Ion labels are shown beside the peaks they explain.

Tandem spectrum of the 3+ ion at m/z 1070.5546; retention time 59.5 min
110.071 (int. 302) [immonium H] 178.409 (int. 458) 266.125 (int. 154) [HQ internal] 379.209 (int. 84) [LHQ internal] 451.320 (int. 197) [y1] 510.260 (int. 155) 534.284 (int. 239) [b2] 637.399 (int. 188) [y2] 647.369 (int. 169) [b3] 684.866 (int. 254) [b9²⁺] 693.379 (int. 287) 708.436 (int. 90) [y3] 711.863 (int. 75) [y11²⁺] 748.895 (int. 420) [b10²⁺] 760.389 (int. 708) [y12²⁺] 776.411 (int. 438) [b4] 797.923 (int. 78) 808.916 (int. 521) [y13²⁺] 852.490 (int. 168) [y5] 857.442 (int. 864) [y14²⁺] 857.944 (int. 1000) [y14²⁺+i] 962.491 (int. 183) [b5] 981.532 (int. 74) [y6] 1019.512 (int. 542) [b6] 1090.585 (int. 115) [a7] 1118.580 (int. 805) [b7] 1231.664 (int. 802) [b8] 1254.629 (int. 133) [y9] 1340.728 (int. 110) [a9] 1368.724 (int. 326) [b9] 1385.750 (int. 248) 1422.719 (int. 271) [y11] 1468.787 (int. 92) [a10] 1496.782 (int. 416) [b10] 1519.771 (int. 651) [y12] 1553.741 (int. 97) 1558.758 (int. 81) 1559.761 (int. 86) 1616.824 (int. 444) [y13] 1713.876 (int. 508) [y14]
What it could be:
  [TMTpro]-NDIEWGVLHQPPPPAGSEEGSAWK[TMTpro]	very high
Modified residues: a TMTpro tag on the N-terminus and a TMTpro tag on K24; Formula: C133[13C]14H219N33[15N]4O43; Theoretical neutral mass: 3208.6439 Da; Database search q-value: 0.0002; Stretches of unproven order: N1-D2, P14-A15, G16-E18, G20-S21

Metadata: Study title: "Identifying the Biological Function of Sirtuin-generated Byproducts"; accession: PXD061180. This sample is of Homo sapiens origin. HCT116 NP-40 lysates treated 30 min with 1 mM metabolite or water, heated 48-58 °C, soluble fraction pooled, SP3 trypsin/LysC digestion, TMTpro labelling, basic RP fractionation (12 fractions), nanoLC-MS/MS on Orbitrap Fusion Lumos, HCD MS2. Experimental condition: strain: HCT116; material: cell lysate; extract: soluble fraction after 48-58 °C heat gradient; multiplexed treatments: water control, O-acetyl-ADP-ribose, ADP-ribose, nicotinamide, NAD, AMP (1 mM each). Proteins were cut into peptides with trypsin. Fragment spectra were generated by HCD and measured on Orbitrap Fusion Lumos.